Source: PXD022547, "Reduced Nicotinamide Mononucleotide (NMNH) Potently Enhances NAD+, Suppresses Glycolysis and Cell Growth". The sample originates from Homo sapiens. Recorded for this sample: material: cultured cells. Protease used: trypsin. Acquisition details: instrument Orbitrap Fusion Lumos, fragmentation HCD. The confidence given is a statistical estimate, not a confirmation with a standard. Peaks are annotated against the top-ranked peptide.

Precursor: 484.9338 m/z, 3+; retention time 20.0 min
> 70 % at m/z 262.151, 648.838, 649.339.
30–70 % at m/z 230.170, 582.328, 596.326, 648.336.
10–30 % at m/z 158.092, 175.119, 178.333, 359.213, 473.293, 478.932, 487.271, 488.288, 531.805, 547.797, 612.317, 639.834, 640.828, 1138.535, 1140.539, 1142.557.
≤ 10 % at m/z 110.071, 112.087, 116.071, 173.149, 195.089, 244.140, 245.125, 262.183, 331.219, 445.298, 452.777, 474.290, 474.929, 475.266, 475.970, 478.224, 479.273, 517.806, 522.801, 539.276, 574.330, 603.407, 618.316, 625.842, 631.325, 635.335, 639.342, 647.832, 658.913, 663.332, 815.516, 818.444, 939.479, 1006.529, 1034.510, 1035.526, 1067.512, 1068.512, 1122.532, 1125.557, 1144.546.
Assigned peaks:
| m/z | ion |
|---|---|
| 175.119 | y1 +R |
| 262.151 | y2 +S |
| 478.224 | y4 +SE |
| 547.797 | y7^2 +QMK[TMT6plex] |
| 359.213 | b1 +[TMT6plex]-E |
| 487.271 | b2 +Q |
| 618.316 | b3 +M |
| 488.288 | b4^2 +K[TMT6plex] |
| 531.805 | b5^2 +S |
| 596.326 | b6^2 +E |
| 158.092 | y1-NH3 |
| 244.140 | y2-H2O |
| 245.125 | y2-NH3 |
| 539.276 | y7-NH3^2 |
| 522.801 | b5-H2O^2 |
| 631.325 | b7-NH3^2 |
| 331.219 | a1 |
| 478.932 | prec-H2O^3 |
| 112.087 | R-NH3 immonium |
| 230.170 | tag ion |
Matches: {"[TMT6plex]-EQMK[TMT6plex]SESR": "almost certain"}
Modified residues: a TMT 6/10/11-plex tag on the N-terminus and a TMT 6/10/11-plex tag on K4 | Molecular formula: C54[13C]8H107N15[15N]2O20S | Precursor mass error: -0.9 ppm | Species: Homo sapiens | Neutral mass: 1451.780 Da | Order taken from the database: none